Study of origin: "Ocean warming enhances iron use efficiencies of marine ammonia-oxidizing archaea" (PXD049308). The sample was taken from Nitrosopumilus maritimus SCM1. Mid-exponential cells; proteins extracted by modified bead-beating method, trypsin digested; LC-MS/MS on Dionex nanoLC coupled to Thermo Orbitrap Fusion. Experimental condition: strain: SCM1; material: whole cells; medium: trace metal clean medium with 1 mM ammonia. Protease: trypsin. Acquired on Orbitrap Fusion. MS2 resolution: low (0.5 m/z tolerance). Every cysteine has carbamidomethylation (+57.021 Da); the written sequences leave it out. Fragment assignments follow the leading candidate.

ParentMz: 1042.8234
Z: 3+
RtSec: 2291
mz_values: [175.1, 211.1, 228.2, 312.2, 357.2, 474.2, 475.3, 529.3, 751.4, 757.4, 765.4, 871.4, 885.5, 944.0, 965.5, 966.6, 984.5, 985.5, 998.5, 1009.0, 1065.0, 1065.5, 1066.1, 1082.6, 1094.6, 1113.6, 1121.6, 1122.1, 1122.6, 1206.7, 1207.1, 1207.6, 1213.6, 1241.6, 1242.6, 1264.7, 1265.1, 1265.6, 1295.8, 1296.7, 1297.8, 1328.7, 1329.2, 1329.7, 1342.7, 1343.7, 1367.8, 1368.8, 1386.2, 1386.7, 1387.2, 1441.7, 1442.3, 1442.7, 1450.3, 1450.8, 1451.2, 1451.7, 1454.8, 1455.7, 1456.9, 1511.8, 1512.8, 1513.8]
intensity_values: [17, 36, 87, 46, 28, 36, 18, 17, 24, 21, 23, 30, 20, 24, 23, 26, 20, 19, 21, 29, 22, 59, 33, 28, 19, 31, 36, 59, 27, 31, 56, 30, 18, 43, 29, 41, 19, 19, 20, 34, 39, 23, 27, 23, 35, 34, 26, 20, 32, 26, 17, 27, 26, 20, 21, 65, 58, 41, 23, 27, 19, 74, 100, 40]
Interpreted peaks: {"175.1": "y1 +R", "312.2": "y2 +H", "757.4": "y6", "871.4": "y7 +N", "984.5": "y8 +L", "1113.6": "y9 +E", "1241.6": "y11 +GA", "1342.7": "y12 +T", "1455.7": "y13 +L", "1065.0": "y19 2+", "1121.6": "y20 2+ +I", "1206.7": "y22 2+ +GL", "1328.7": "y24 2+ +ED", "1450.3": "y26 2+ +EN", "228.2": "b2 +VQ", "357.2": "b3 +E", "885.5": "b8", "998.5": "b9 +I", "211.1": "b2-NH3", "1094.6": "b10-NH3", "1242.6": "y11 isotope", "1343.7": "y12 isotope", "1456.9": "y13 isotope"}
Interpretation: VQENEDGLILESTENLTGAELNSENDHR 0.99
Mods: none
Formula: C127H204N38O54
Calculated mass: 3125.4385 Da
Mass error: +3.2 ppm
Backbone bonds with an ion: 15 of 27
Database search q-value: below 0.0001
Source protein: 3-phosphoshikimate 1-carboxyvinyltransferase (aroA, A9A231)
Protein's organism: Nitrosopumilus maritimus
Neutral mass: 3125.448 Da